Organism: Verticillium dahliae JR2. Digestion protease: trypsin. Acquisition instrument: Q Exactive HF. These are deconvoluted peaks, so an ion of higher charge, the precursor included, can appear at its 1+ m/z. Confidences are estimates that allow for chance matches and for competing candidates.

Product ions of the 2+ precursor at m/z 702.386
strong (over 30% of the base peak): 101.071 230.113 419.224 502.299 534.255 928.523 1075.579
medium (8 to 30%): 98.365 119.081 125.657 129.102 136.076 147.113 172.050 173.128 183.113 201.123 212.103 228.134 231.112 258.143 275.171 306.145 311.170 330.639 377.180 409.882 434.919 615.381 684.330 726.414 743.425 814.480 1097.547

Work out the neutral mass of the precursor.
1402.757 Da, found by subtracting 1.00728 from the m/z and multiplying the difference by 2.

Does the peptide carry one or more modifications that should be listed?
Negative.

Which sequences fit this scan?
VTQFNAQIGAVQK [99%]

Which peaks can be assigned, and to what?
* 101.07 = imm Q
* 129.10 = y(1)-H2O
* 147.11 = y(1)
* 173.13 = a(2)
* 183.11 = b(2)-H2O
* 201.12 = b(2)
* 228.13 = internal GAV
* 258.14 = y(2)-NH3
* 275.17 = y(2)
* 311.17 = b(3)-H2O
* 377.18 = internal TQF
* 502.30 = y(5)
* 615.38 = y(6)
* 726.41 = y(7)-NH3
* 814.48 = y(8)
* 928.52 = y(9)
* 1075.58 = y(10)

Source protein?
serine--tRNA ligase (BJF96_g4712, A0A2J8DV40), residues 49 to 61.